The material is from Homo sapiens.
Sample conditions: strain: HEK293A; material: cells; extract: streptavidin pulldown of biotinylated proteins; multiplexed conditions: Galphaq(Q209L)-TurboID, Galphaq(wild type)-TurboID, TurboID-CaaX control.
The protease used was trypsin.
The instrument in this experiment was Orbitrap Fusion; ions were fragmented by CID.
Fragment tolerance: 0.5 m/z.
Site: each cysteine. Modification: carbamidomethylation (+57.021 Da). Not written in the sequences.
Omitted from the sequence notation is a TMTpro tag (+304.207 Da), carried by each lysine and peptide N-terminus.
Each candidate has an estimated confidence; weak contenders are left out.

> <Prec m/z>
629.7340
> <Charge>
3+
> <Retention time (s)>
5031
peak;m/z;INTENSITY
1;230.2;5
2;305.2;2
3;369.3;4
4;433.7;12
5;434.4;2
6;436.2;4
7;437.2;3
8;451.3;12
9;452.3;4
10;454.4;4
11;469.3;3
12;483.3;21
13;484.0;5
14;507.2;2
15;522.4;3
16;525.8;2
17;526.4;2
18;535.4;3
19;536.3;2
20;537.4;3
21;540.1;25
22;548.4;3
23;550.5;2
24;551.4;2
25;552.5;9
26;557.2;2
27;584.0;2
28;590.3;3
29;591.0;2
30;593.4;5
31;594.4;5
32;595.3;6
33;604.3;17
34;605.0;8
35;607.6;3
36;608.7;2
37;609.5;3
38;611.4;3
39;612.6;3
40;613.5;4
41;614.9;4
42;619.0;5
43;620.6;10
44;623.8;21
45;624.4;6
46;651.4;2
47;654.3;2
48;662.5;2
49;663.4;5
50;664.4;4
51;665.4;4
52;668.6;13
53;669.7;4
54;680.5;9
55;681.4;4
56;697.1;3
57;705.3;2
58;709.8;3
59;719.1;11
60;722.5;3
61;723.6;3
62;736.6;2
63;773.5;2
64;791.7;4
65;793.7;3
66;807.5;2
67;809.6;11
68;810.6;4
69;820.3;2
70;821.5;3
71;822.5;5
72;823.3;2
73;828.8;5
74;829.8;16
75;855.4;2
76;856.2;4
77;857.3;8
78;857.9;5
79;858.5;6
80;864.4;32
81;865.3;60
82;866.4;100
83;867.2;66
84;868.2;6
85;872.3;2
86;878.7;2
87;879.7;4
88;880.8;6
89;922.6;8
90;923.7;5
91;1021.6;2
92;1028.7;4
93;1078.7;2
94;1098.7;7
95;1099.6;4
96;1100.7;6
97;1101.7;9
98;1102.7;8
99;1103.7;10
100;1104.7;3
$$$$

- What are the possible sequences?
  1. KEVIEQTK - 0.99

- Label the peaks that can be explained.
  b2(2+) at 433.7, y1 at 451.3, y1 iso1 at 452.3, b3(2+) at 483.3, y2-NH3 at 535.4, b4(2+) at 540.1, y2 at 552.5, b5(2+) at 604.3, prec-H2O(3+) at 623.8, y3-H2O at 662.5, y3-NH3 at 663.4, b6(2+) at 668.6, y3 at 680.5, y3 iso1 at 681.4, b7(2+) at 719.1, y4 at 809.6, y4 iso1 at 810.6, y5 at 922.6, y5 iso1 at 923.7, y6 at 1021.6